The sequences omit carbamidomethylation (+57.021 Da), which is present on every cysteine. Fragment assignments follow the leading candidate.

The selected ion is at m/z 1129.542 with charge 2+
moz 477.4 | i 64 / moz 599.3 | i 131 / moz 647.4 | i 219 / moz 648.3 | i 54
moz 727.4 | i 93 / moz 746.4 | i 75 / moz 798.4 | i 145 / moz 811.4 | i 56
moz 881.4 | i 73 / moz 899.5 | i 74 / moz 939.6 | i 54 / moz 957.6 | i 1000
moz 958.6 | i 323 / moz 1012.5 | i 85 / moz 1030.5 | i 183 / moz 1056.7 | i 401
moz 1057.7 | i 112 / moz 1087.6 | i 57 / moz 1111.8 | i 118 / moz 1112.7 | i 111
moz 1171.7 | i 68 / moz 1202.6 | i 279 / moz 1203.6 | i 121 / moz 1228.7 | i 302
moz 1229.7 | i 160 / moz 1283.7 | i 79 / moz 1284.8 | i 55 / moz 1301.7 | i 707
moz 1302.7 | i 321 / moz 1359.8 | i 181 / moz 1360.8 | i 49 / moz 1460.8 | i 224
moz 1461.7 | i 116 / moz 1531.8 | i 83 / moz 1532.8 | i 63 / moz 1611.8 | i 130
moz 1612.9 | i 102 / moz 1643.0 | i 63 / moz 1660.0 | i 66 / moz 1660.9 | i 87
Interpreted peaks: 477.4 [y4] | 647.4 [y6 +GL] | 746.4 [y7 +V] | 957.6 [y9 +PN] | 1056.7 [y10 +V] | 1171.7 [y11 +D] | 1228.7 [y12 +G] | 1359.8 [y13 +M] | 1460.8 [y14 +T] | 1531.8 [y15 +A] | 1660.0 [y16 +Q] | 599.3 [b6] | 727.4 [b7 +Q] | 798.4 [b8 +A] | 899.5 [b9 +T] | 1030.5 [b10 +M] | 1087.6 [b11 +G] | 1202.6 [b12 +D] | 1301.7 [b13 +V] | 1611.8 [b16 +PNV] | 939.6 [y9-H2O] | 1643.0 [y16-NH3] | 881.4 [b9-H2O] | 1012.5 [b10-H2O] | 1283.7 [b13-H2O] | 648.3 [y6 isotope] | 958.6 [y9 isotope] | 1057.7 [y10 isotope] | 1203.6 [b12 isotope] | 1229.7 [y12 isotope] | 1284.8 [b13-H2O isotope] | 1302.7 [b13 isotope] | 1360.8 [y13 isotope] | 1461.7 [y14 isotope] | 1532.8 [y15 isotope] | 1612.9 [b16 isotope]
Sequences that fit: {"AHGAFDQATMGDVPNVGLMAQK": "99%"}
PTMs: none | Monoisotopic mass: 2257.0620 Da | Share of listed intensity explained: 94% | Bond coverage: 11 of 21 | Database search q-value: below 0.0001 | Order taken from the database: A1-D6, P14-N15, G17-L18, M19-K22

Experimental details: Source species: Cutibacterium granulosum DSM 20700. Proteins were digested with trypsin. Instrument = Orbitrap Fusion Lumos; fragmentation = CID. Fragments were measured at unit resolution, so match them within 0.5 m/z.